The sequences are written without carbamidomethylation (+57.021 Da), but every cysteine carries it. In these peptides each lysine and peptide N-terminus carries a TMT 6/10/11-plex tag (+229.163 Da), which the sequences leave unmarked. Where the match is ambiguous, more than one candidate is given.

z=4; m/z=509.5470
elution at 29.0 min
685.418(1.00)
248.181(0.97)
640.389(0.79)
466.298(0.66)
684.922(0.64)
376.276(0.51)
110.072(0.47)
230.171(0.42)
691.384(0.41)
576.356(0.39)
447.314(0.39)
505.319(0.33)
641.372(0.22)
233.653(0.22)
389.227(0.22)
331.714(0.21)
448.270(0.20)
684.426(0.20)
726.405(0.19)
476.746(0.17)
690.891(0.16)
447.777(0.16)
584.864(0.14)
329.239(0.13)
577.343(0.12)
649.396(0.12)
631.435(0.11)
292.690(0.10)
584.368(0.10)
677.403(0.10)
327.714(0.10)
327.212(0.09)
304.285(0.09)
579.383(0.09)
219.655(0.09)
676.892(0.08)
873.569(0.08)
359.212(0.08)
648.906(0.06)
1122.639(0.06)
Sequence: ILVDRDPDGAVAHAK
Posterior probability: 0.90
Mods: only the fixed ones
Error: -1.9 ppm
Share of listed intensity explained: 22%
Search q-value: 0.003
Source protein: DNA polymerase delta catalytic subunit (Pold1, O54747)
Residues: 847-861
Species: Rattus norvegicus
Neutral mass: 2034.159 Da
Interpreted peaks:
y1 376.276
immonium H 110.072
intact tag 230.171
y2 447.314
b12(2+) 726.405
b11(2+) 690.891
y3(2+) 292.690
y3 584.368

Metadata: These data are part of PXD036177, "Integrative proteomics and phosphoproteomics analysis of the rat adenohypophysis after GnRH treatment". The sample derives from Rattus norvegicus. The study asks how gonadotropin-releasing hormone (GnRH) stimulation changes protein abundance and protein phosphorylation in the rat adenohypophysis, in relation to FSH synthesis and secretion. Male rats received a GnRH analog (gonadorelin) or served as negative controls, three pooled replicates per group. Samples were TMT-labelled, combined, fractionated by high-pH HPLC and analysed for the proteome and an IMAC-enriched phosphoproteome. Conditions of this sample: material: adenohypophysis; multiplexed conditions: negative control and GnRH (gonadorelin) treated. Proteins were digested with trypsin. Mass spectrometer Q Exactive HF, fragmentation HCD.